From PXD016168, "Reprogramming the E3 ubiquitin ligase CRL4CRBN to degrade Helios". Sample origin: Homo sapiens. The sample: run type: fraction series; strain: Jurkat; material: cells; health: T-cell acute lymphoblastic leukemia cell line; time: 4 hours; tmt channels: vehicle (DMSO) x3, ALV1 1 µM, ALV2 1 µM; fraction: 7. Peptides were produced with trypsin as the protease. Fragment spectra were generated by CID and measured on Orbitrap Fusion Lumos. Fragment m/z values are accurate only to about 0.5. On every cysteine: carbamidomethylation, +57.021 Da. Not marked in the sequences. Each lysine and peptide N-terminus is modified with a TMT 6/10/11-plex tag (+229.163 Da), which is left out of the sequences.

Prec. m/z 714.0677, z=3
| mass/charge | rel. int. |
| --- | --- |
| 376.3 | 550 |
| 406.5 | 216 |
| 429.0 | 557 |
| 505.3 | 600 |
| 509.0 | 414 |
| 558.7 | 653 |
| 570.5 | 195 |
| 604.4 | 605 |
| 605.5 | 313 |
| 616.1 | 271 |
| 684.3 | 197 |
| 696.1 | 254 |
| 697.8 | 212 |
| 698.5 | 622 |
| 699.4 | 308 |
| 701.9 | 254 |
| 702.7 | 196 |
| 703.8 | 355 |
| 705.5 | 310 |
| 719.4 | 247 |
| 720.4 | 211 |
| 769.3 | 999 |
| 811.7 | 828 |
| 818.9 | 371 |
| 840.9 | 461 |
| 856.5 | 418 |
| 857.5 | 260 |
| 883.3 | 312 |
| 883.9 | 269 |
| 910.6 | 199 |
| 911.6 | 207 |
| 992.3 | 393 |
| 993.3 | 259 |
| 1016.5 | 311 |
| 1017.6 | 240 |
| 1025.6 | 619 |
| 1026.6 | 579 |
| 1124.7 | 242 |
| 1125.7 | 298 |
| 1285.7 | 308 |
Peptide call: NILQIVDVCHDVEK, probability 0.99
Modifications: only the fixed ones; Molecular formula: C88[13C]8H160N22[15N]2O28S; Precursor mass error: +2.3 ppm; Cleavages seen: 11 of 13; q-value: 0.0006; From protein: Probable ATP-dependent RNA helicase DDX5 (DDX5, P17844); Location: 312-325; Neutral mass: 2139.181 Da; Cleavage: one end was not made by the enzyme; Order not fixed by the main ion series: N1-L3
Matched peaks: 376.3 y1, 505.3 y2, 604.4 y3, 719.4 y4, 856.5 y5, 1016.5 y6, 509.0 y6 2+, 558.7 y7 2+, 616.1 y8 2+, 570.5 b3, 698.5 b4, 406.5 b5 2+, 910.6 b6, 1025.6 b7, 1124.7 b8, 769.3 b11 2+, 818.9 b12 2+, 883.3 b13 2+, 605.5 y3 isotope, 699.4 b4 isotope, 857.5 y5 isotope, 1017.6 y6 isotope